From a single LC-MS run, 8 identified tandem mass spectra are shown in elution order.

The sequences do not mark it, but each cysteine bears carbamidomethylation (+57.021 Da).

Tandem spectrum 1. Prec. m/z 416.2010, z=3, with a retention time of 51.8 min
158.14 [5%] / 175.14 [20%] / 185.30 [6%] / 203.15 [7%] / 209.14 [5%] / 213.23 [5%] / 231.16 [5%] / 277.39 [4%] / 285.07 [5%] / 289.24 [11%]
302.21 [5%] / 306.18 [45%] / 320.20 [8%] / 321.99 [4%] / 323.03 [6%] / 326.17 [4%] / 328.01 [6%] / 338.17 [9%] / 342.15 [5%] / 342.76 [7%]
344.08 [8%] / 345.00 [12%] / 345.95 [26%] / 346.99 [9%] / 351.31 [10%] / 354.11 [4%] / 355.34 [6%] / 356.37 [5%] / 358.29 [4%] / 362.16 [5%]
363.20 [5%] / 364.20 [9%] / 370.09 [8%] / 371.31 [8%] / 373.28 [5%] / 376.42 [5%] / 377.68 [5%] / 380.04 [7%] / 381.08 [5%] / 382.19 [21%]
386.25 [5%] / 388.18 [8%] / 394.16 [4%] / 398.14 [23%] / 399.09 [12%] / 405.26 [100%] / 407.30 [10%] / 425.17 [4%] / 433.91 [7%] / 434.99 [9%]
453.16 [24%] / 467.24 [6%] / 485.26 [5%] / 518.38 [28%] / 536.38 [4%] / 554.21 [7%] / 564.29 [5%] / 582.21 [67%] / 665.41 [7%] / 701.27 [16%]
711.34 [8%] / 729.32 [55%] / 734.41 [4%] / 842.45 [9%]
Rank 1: DEHAEFLVMR, high, 99%
Monoisotopic mass: 1245.5812 Da
Error: -0.0 ppm
Order taken from the database: D1-H3
Peaks accounted for:
| m/z | ion |
|---|---|
| 158.14 | y1-NH3 |
| 175.14 | y1 |
| 289.24 | y2-NH3 |
| 306.18 | y2 |
| 364.20 | b3-H2O |
| 382.19 | b3 |
| 398.14 | y6^2 |
| 405.26 | y3 |
| 453.16 | b4 |
| 518.38 | y4 |
| 582.21 | b5 |
| 665.41 | y5 |
| 711.34 | b6-H2O |
| 729.32 | b6 |
| 842.45 | b7 |

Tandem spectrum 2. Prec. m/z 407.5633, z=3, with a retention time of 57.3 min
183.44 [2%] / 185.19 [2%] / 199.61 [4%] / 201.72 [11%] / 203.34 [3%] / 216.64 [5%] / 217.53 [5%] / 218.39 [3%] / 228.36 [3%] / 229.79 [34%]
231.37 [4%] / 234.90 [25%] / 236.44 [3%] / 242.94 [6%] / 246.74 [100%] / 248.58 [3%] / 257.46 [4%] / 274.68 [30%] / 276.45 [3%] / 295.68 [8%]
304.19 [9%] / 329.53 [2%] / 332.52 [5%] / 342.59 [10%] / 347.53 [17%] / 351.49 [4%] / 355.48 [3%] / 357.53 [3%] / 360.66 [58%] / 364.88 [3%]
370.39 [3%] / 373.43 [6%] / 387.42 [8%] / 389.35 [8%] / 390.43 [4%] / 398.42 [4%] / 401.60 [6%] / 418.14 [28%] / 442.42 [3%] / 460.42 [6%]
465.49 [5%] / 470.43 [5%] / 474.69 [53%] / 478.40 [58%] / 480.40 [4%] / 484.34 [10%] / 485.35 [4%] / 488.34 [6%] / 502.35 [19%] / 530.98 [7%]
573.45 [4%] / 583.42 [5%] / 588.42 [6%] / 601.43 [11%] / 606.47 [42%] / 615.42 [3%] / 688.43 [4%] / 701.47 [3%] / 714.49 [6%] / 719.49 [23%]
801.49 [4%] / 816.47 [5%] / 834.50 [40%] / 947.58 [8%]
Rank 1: CILDLKMLSK, high, 99%
Monoisotopic mass: 1219.6669 Da
Error: +1.0 ppm
Order taken from the database: L8-K10
Peaks accounted for:
| m/z | ion |
|---|---|
| 304.19 | y5^2 |
| 347.53 | y3 |
| 360.66 | y6^2 |
| 387.42 | b3 |
| 418.14 | y7^2 |
| 460.42 | y4-H2O |
| 474.69 | y8^2 |
| 478.40 | y4 |
| 484.34 | b4-H2O |
| 485.35 | b4-H2O isotope |
| 502.35 | b4 |
| 530.98 | y9^2 |
| 606.47 | y5 |
| 615.42 | b5 |
| 719.49 | y6 |
| 834.50 | y7 |
| 947.58 | y8 |

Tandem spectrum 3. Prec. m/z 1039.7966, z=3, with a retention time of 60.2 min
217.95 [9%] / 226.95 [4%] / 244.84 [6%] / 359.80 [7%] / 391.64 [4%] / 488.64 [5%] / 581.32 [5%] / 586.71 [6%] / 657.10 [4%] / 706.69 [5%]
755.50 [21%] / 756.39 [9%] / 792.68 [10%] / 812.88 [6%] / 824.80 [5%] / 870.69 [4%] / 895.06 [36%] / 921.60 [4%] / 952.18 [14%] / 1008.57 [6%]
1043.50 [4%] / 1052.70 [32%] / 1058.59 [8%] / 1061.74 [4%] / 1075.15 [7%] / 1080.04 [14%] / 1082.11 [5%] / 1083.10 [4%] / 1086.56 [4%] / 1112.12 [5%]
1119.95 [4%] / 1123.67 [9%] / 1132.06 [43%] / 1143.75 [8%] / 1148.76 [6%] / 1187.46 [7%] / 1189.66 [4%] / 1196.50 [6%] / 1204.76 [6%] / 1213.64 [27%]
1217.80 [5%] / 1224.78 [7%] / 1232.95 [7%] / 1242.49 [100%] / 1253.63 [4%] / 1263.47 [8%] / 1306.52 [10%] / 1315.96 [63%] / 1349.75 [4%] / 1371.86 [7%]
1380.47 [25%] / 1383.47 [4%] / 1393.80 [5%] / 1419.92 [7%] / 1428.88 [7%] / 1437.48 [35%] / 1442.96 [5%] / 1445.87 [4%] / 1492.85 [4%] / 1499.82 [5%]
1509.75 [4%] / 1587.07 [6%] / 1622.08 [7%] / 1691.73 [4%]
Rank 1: MINEFGYCSLDYDVSYPRDSGVITCR, fairly high, 90%
Monoisotopic mass: 3116.3678 Da
Error: +0.1 ppm
Order taken from the database: M1-I2, C8-S9, D11-Y12, V14-D19, S20-R26
Peaks accounted for:
| m/z | ion |
|---|---|
| 755.50 | y13^2 |
| 792.68 | y7 |
| 812.88 | y14^2 |
| 952.18 | y16^2 |
| 1008.57 | y17^2 |
| 1132.06 | y19^2 |
| 1143.75 | y10-NH3 |
| 1213.64 | y20^2 |
| 1242.49 | y21^2 |
| 1306.52 | y11-NH3 or y22-H2O^2 |
| 1315.96 | y22^2 |
| 1380.47 | y23^2 |
| 1437.48 | y24^2 |
| 1509.75 | y13 |

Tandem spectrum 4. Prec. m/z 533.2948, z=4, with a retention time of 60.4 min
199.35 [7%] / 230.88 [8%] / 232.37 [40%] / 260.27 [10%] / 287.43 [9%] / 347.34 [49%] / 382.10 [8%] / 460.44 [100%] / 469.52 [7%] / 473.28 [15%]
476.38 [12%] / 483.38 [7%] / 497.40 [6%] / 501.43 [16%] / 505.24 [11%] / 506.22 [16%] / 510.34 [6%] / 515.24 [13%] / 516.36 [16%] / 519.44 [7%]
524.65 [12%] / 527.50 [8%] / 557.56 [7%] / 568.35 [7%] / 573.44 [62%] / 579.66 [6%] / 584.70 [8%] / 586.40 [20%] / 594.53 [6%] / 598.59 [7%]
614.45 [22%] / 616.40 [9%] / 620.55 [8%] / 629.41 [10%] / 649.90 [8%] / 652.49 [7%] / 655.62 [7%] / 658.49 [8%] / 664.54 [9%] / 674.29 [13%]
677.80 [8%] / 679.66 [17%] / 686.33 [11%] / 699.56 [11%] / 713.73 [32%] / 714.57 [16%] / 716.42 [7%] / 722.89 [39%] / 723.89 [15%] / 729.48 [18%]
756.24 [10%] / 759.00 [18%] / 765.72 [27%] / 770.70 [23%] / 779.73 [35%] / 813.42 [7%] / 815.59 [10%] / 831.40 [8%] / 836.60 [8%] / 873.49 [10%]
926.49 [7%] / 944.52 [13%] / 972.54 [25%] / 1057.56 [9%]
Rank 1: VCKLIDSGVKEGASLLLDGR, high, 99%
Monoisotopic mass: 2129.1514 Da
Error: -0.6 ppm
Order taken from the database: V1-C2, K3-L4, S7-G8, K10-A13, G19-R20
Peaks accounted for:
| m/z | ion |
|---|---|
| 230.88 | y4^2 |
| 232.37 | y2 |
| 260.27 | b2 |
| 287.43 | y5^2 |
| 347.34 | y3 |
| 460.44 | y4 |
| 483.38 | b4-H2O |
| 501.43 | b4 |
| 573.44 | y5 |
| 614.45 | b5 |
| 620.55 | y12-H2O^2 |
| 629.41 | y12^2 |
| 679.66 | b13^2 |
| 722.89 | b14^2 |
| 729.48 | b6 |
| 759.00 | y15^2 |
| 770.70 | b15-H2O^2 |
| 779.73 | b15^2 |
| 815.59 | y16^2 |
| 873.49 | b8 |
| 972.54 | b9 |

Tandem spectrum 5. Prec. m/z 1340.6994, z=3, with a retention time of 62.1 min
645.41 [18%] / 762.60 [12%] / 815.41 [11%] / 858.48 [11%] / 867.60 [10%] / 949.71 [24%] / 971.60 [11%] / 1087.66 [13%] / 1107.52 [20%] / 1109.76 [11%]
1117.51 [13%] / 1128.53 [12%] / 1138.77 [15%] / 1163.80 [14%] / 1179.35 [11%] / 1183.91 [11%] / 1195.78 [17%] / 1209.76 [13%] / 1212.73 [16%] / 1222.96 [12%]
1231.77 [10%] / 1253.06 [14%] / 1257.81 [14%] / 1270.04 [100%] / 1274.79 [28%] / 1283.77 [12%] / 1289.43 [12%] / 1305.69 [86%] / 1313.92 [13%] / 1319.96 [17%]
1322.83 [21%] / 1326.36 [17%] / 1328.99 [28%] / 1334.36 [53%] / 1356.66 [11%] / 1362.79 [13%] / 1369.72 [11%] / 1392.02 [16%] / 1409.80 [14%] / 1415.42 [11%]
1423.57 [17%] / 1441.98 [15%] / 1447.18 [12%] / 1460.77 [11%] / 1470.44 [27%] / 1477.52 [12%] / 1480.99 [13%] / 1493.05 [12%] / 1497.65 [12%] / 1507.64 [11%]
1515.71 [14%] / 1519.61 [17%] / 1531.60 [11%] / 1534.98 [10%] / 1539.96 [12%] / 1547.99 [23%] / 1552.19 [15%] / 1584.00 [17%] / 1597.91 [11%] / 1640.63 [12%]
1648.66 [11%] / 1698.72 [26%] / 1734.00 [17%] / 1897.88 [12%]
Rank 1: LTPGGKATQAGVGVGDWVLSIDGENTSSLTHIEAQNKIR, high, 99%
Monoisotopic mass: 4019.0712 Da
Error: +1.3 ppm
Order taken from the database: L1-K6, T8-Q9, A10-V12, V14-V18, S20-D22, G23-N25, T26-S28, T30-H31, E33-R39
Peaks accounted for:
| m/z | ion |
|---|---|
| 858.48 | y7 |
| 949.71 | y17^2 |
| 971.60 | y8 |
| 1107.52 | y20^2 |
| 1138.77 | b13 |
| 1163.80 | y21^2 |
| 1209.76 | y10 |
| 1322.83 | y11 |
| 1334.36 | parent-H2O^3 |
| 1409.80 | y12 or b16 |
| 1441.98 | y26^2 |
| 1470.44 | y27^2 |
| 1584.00 | y30^2 |
| 1597.91 | y14 |
| 1698.72 | y32^2 |
| 1734.00 | y33^2 |
| 1897.88 | y17 |

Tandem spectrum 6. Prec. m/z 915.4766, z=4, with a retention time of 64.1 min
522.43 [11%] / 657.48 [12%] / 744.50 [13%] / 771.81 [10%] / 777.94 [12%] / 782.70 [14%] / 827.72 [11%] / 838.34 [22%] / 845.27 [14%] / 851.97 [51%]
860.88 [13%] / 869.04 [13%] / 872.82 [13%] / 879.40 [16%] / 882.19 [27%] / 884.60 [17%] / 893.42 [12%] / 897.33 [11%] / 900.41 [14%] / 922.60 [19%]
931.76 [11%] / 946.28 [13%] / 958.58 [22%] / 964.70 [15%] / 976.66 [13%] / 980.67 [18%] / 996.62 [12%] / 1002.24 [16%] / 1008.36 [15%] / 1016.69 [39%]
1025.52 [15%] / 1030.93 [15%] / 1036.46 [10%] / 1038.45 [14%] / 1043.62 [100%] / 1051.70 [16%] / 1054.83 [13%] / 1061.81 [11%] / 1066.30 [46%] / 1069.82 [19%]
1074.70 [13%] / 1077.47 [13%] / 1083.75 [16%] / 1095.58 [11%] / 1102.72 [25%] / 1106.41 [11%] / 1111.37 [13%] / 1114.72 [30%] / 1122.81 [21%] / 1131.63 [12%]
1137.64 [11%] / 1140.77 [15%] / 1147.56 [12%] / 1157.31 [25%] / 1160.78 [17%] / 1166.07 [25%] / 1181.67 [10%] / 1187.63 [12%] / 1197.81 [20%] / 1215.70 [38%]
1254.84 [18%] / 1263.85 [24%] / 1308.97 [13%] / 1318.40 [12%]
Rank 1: YMMPKGVDPSKVASALSPDGVLSITAPTTGQAALER, fairly high, 90%
Monoisotopic mass: 3657.8746 Da
Error: +0.7 ppm
Order taken from the database: Y1-D8, P9-S10, K11-S17, P18-G20, S23-I24, P27-T29, G30-R36
Peaks accounted for:
| m/z | ion |
|---|---|
| 744.50 | y7 |
| 851.97 | y26^3 |
| 882.19 | b17^2 |
| 922.60 | b8 |
| 1016.69 | b20^2 |
| 1043.62 | y10 |
| 1066.30 | b21^2 |
| 1114.72 | y11 |
| 1122.81 | b22^2 |
| 1215.70 | y12 |
| 1308.97 | b26^2 |

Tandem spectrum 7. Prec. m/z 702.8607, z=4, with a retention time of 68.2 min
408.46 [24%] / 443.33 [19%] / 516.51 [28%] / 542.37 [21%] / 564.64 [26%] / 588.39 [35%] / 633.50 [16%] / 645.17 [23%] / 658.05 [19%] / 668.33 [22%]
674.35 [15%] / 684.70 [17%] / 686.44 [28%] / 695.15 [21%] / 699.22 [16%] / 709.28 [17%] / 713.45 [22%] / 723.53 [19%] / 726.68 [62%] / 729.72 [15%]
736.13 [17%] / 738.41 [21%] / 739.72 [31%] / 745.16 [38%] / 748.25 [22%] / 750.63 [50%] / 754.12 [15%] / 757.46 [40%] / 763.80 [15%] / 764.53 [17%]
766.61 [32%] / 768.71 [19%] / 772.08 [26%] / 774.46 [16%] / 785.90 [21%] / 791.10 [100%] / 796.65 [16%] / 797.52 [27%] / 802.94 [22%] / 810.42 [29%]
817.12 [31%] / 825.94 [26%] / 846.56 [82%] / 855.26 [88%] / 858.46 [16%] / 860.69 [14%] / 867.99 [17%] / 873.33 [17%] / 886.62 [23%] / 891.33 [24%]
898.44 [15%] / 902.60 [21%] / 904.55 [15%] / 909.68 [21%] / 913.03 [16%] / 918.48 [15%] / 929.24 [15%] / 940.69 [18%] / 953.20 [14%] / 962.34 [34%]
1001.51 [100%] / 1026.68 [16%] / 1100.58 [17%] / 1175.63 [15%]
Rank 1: VPFVVGSAEDVQEYLSFVQKHQKSS, fairly high, 90%
Monoisotopic mass: 2807.4130 Da
Error: +0.2 ppm
Order taken from the database: V1-V4, G6-S7, Y14-L15, S16-S25
Peaks accounted for:
| m/z | ion |
|---|---|
| 443.33 | b4 |
| 542.37 | b5 |
| 588.39 | y10^2 |
| 668.33 | b7-H2O |
| 686.44 | b7 |
| 726.68 | y12^2 |
| 757.46 | b8 |
| 791.10 | y13^2 |
| 855.26 | y14^2 |
| 886.62 | b9 |
| 904.55 | y15^2 |
| 962.34 | y16^2 |
| 1001.51 | b10 |
| 1026.68 | y17^2 |
| 1100.58 | b11 |
| 1175.63 | y10 |

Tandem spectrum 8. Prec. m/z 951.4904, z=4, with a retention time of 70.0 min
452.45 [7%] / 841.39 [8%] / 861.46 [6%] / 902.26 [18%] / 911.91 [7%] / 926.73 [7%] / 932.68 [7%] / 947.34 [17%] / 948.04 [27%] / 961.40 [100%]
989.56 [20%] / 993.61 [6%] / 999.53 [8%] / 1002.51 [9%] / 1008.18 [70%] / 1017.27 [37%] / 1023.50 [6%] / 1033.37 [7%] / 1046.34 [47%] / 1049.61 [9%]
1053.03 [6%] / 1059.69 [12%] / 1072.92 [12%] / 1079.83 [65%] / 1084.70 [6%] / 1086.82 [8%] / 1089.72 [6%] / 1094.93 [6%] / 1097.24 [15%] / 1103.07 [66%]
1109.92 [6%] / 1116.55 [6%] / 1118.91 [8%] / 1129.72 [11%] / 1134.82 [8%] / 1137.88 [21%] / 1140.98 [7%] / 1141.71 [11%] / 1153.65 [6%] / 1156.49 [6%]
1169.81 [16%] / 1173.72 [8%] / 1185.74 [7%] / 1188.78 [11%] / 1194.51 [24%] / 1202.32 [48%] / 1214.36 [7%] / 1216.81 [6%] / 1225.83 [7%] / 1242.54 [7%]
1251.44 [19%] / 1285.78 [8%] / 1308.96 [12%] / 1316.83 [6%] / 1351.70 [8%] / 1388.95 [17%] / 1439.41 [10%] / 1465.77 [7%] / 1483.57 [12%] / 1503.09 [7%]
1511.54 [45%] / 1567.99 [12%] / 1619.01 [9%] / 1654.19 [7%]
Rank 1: QAPSIATIGSTCDLNLKIPGNWFQMVSAQERLTR, fairly high, 90%
Monoisotopic mass: 3801.9294 Da
Error: +0.8 ppm
Order taken from the database: P3-I5, A6-T7, G9-S10, L16-K17, I18-P19, G20-M25, V26-R34
Peaks accounted for:
| m/z | ion |
|---|---|
| 911.91 | y15^2 |
| 947.34 | parent-H2O^4 |
| 999.53 | a11 |
| 1008.18 | y26^3 or y17-H2O^2 |
| 1017.27 | y17^2 |
| 1059.69 | y9 |
| 1103.07 | y29^3 |
| 1137.88 | y19^2 |
| 1169.81 | b22^2 or y31^3 |
| 1173.72 | y10-NH3 |
| 1185.74 | y20-H2O^2 |
| 1194.51 | y20^2 |
| 1202.32 | y32^3 |
| 1225.83 | y33^3 |
| 1251.44 | y21^2 |
| 1308.96 | y22^2 |
| 1388.95 | y23^2 |
| 1439.41 | y24^2 |
| 1511.54 | y26^2 |
| 1567.99 | y27^2 |
| 1654.19 | y29^2 |

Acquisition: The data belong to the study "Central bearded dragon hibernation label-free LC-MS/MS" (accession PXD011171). Species of origin: Pogona vitticeps. Tissue homogenized in RIPA buffer with protease inhibitors, trypsin digestion, nanoLC C18 60 min gradient, Orbitrap Fusion Lumos positive DDA, HCD with ion-trap MS2, label-free quantification, Mascot search. Enzyme used for proteolysis: trypsin. Note that the instrument was Orbitrap Fusion Lumos. Expect fragment mass errors of up to 0.5 m/z.